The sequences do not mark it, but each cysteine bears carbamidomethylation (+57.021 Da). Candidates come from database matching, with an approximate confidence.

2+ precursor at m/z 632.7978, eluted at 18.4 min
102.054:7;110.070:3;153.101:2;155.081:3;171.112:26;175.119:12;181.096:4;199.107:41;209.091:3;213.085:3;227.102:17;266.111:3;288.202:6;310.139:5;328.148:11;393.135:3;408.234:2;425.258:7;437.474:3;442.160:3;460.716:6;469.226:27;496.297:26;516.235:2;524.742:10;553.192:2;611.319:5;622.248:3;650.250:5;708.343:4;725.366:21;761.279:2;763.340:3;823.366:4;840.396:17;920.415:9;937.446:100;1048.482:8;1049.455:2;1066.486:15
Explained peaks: y1 +R at 175.119 | y2 +L at 288.202 | y3 +H at 425.258 | y4 +A at 496.297 | y5 +D at 611.319 | y6 +N at 725.366 | y7 +D at 840.396 | y8 +P at 937.446 | y8++ at 469.226 | y9 +E at 1066.486 | b2 +TP at 199.107 | b3 +E at 328.148 | y3-NH3 at 408.234 | y6-NH3 at 708.343 | y7-NH3 at 823.366 | y8-NH3 at 920.415 | y8-NH3++ at 460.716 | y9-H2O at 1048.482 | y9-NH3 at 1049.455 | y9-H2O++ at 524.742 | b2-H2O at 181.096 | b3-H2O at 310.139 | a2 at 171.112 | PE-H2O internal at 209.091 | PD internal at 213.085 | PE internal at 227.102 | PDNDAH internal at 650.250 | imm(E) at 102.054 | imm(H) at 110.070
Sequence: TPEPDNDAHLR
Est. probability: 0.99
Could also be: none
Modified residues: none
Elemental formula: C52H81N17O20
Share of listed intensity explained: 93%
Backbone bonds with an ion: 9 of 10
Neutral mass: 1263.581 Da
Order not shown by the fragments: T1-P2

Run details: Experimental condition: run type: standard. Fragmentation by HCD. The peptides are synthetic standards.